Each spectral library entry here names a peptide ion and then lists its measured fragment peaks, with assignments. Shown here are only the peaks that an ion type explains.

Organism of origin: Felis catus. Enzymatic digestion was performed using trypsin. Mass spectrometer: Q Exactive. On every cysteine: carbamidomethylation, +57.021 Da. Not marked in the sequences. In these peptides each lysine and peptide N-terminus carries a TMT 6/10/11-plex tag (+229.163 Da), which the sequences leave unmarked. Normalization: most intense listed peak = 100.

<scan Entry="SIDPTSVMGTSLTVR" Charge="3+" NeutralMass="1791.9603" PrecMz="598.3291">
<mz_values>104.05 158.09 173.13 175.12 201.12 230.17 257.16 274.19 317.20 358.21 375.24 402.29 430.29 488.32 545.31 575.35 642.36 676.40 715.42 716.40 725.40 733.42 743.41 812.43 830.45 846.45 864.46 929.52</mz_values>
<intensity_values>14.6 5.4 6.7 20.8 5.7 18.4 5.4 4.0 7.6 8.2 5.9 4.3 13.8 5.2 100.0 10.8 3.2 10.1 9.1 3.0 8.8 52.9 8.0 30.0 17.4 5.5 28.2 6.2</intensity_values>
<label>"immonium M" "y1-NH3" "SL-CO internal" "y1" "SL internal" "cleaved tag" "y2-NH3" "y2" "b1" "y3-NH3" "y3" "a2" "b2" "y4" "b3" "y5" "b4" "y6" "y7-H2O" "y7-NH3" "b5-H2O" "y7" "b5" "b6-H2O" "b6" "y8-H2O" "y8" "b7"</label>
</scan>
Conf.: near certain